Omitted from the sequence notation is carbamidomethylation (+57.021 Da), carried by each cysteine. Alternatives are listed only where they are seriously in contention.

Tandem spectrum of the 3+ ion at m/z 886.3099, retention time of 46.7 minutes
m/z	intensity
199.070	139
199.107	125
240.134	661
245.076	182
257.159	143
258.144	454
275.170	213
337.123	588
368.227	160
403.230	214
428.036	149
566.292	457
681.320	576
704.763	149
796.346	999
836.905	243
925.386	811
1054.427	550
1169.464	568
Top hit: EKKS[Phospho]LDS[Phospho]DES[Phospho]EDEEDDYQQK
Reliability: outside chance, 35%
Alternative assignments: none close
Measured neutral mass: 2655.908 Da
Matched peaks: 240.134 [b2-H2O] | 245.076 [int(DE)] | 257.159 [y2-H2O] | 258.144 [b2] | 275.170 [y2] | 368.227 [b3-H2O] | 403.230 [y3] | 566.292 [y4] | 681.320 [y5] | 796.346 [y6] | 925.386 [y7] | 1054.427 [y8] | 1169.464 [y9]

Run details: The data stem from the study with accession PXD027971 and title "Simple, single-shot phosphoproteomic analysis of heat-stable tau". Organisms in this study: Macaca mulatta and Rattus norvegicus. Proteins were cut into peptides with trypsin. The mass spectrometer used for acquisition was Q Exactive.